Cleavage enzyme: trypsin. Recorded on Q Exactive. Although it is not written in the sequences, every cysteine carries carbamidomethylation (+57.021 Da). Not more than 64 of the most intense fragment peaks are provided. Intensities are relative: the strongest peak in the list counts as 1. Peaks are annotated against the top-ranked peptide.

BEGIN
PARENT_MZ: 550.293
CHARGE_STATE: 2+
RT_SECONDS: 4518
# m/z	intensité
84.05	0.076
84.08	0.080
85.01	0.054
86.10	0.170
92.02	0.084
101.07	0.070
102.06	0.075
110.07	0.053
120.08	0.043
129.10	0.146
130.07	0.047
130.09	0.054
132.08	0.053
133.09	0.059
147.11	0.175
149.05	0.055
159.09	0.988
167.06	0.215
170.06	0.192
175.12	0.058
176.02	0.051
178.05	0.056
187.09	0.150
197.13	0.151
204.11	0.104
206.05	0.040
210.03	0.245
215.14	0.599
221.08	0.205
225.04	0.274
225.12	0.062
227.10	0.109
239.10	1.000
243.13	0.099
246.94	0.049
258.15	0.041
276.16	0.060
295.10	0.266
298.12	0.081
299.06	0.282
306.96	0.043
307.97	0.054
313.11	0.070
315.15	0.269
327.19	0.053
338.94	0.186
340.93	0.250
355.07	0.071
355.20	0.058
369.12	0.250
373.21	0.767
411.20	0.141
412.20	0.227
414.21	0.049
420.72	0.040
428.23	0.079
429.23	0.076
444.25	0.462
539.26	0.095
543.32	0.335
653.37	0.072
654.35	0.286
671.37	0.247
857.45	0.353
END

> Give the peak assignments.
imm(E-H2O)	84.05
imm(K-NH3)	84.08
imm(L/I)	86.10
imm(Q)	101.07
a1	102.06
y1-H2O	129.10
y1-NH3	130.09
y1	147.11
imm(W)	159.09
a2	215.14
b2-H2O	225.12
PE internal	227.10
b2	243.13
y2-H2O	258.15
y2	276.16
WQ internal	315.15
y6-H2O²⁺	327.19
y3-H2O	355.20
y3	373.21
b3-H2O	411.20
WQV internal	414.21
y7-NH3²⁺	420.72
LWQ internal	428.23
y7²⁺	429.23
y4	444.25
b4-H2O	539.26
y5	543.32
y6-H2O	653.37
y6-NH3	654.35
y6	671.37
y7	857.45

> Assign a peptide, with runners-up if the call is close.
1. ELWQVAPEK (0.99)